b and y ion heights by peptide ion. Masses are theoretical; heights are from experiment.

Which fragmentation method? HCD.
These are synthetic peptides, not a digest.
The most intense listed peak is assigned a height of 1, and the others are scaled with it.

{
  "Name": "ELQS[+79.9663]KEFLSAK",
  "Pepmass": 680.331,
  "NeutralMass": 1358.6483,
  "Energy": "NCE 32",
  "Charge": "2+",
  "mz_array": [147.113,218.150,243.134,305.182,418.266,559.268,565.334,615.810,694.377,822.472,942.397,989.470],
  "intensity_array": [0.77,0.47,0.06,1.00,0.45,0.20,0.35,0.09,0.42,0.23,0.08,0.15],
  "ion": ["y1","y2","b2","y3","y4","y9^2","y5","y10^2","y6","y7","b7","y8"]
}

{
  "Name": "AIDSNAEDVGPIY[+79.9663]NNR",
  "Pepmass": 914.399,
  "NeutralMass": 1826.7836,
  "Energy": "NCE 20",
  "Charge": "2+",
  "mz_array": [175.119,185.128,289.162,300.155,387.187,403.205,501.230,572.267,646.234,701.310,721.309,764.825,816.337,822.339,856.371,913.393,915.405,972.427,1012.461,1127.488,1182.564,1256.531,1327.568,1425.593,1441.611],
  "intensity_array": [0.01,0.01,0.03,0.01,0.03,0.09,0.05,0.09,0.14,0.07,0.01,0.07,0.13,0.11,0.28,1.00,0.39,0.08,0.16,0.24,0.07,0.15,0.09,0.04,0.01],
  "ion": ["y1","b2","y2","b3","b4","y3","b5","b6","y4","b7","y12^2","y13^2","b8","y14^2","y6","y7","b9","b10","y8","y9","b12","y10","y11","b13","y12"]
}

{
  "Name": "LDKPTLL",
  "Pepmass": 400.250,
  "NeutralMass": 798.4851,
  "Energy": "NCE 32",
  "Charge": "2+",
  "mz_array": [132.102,229.118,245.186,343.708,346.234,357.213,443.286,555.314,571.381,668.398,686.408],
  "intensity_array": [1.00,0.12,0.16,0.06,0.05,0.14,0.72,0.39,0.24,0.17,0.43],
  "ion": ["y1","b2","y2","y6^2","y3","b3","y4","b5","y5","b6","y6"]
}

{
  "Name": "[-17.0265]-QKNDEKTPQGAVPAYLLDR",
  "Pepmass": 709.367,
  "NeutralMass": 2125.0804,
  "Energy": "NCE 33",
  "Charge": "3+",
  "mz_array": [175.119,240.134,290.146,354.177,403.230,414.198,424.237,462.725,469.204,516.314,526.754,555.265,590.783,598.247,640.318,650.356,679.377,726.342,750.414,827.389,829.449,847.467,924.442,946.536,1017.573,1052.501,1074.594,1180.559,1279.628,1299.706],
  "intensity_array": [0.19,0.10,0.02,0.10,0.06,0.01,0.24,0.01,0.07,0.08,0.02,0.01,0.05,0.04,0.02,0.01,0.20,0.05,0.18,0.07,0.02,1.00,0.01,0.06,0.02,0.01,0.07,0.04,0.04,0.02],
  "ion": ["y1","b2","y2","b3","y3","b7^2","y7^2","b8^2","b4","y4","b9^2","b10^2","b11^2","b5","b12^2","y12^2","y5","b6","y6","b7","y15^2","y7","b8","y8","y9","b9","y10","b11","b12","y12"]
}

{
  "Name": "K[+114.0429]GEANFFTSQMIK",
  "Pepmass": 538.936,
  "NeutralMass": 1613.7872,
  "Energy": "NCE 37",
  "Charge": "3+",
  "mz_array": [147.113,260.197,300.167,391.237,429.209,500.246,501.260,519.296,606.328,614.289,707.376,761.358,854.444,908.426],
  "intensity_array": [0.35,0.20,0.09,0.18,0.22,0.28,0.05,0.09,0.44,0.69,1.00,0.50,0.27,0.03],
  "ion": ["y1","y2","b2","y3","b3","b4","y8^2","y4","y5","b5","y6","b6","y7","b7"]
}

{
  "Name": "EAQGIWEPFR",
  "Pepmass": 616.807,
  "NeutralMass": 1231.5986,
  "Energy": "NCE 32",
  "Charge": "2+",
  "mz_array": [175.119,201.087,329.146,367.685,386.167,419.240,499.251,548.283,734.362,847.446,904.468,1032.526],
  "intensity_array": [0.09,0.02,0.04,0.01,0.07,0.50,0.02,0.22,1.00,0.14,0.56,0.08],
  "ion": ["y1","b2","b3","y5^2","b4","y3","b5","y4","y5","y6","y7","y8"]
}

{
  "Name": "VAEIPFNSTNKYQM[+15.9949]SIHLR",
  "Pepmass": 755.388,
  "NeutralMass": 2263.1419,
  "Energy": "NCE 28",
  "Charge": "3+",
  "mz_array": [171.113,175.119,300.155,413.239,425.262,703.864,747.380,772.413,804.402,877.936,900.472,926.462,983.004,1047.526,1063.535,1083.044],
  "intensity_array": [0.13,0.01,0.36,0.07,0.02,0.01,0.02,0.02,0.04,0.04,0.02,1.00,0.06,0.07,0.02,0.03],
  "ion": ["b2","y1","b3","b4","y3","y11^2","y12^2","y6","y13^2","y14^2","y7","y15^2","y16^2","y17^2","y8","y18^2"]
}

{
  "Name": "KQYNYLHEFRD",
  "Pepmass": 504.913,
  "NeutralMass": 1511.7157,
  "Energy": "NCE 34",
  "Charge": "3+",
  "mz_array": [134.045,219.111,257.161,290.146,352.162,408.704,420.224,437.214,474.240,490.235,534.267,547.257,566.257,628.788,692.818,697.330,703.316,810.414,816.400,979.463,1093.506],
  "intensity_array": [0.22,0.01,0.06,0.07,0.88,0.12,0.04,0.55,0.04,0.12,0.12,0.16,0.74,0.32,0.12,0.15,1.00,0.07,0.23,0.10,0.10],
  "ion": ["y1","y3^2","b2","y2","y5^2","y6^2","b3","y3","b7^2","y7^2","b4","y8^2","y4","y9^2","y10^2","b5","y5","b6","y6","y7","y8"]
}

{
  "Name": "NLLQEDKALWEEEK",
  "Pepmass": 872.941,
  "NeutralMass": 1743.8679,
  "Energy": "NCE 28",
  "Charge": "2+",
  "mz_array": [147.113,228.134,276.155,341.218,405.198,469.277,534.241,702.836,720.320,759.378,815.920,833.404,904.441,912.479,1025.563,1032.536,1147.563,1276.606,1340.684,1404.664,1469.727,1517.748],
  "intensity_array": [0.14,0.71,0.21,0.50,0.14,0.07,0.29,0.29,0.36,1.00,0.21,0.21,0.29,0.14,0.21,0.29,0.29,0.43,0.14,0.57,0.14,0.29],
  "ion": ["y1","b2","y2","b3","y3","b4","y4","y11^2","y5","y12^2","y13^2","y6","y7","b8","b9","y8","y9","y10","b11","y11","b12","y12"]
}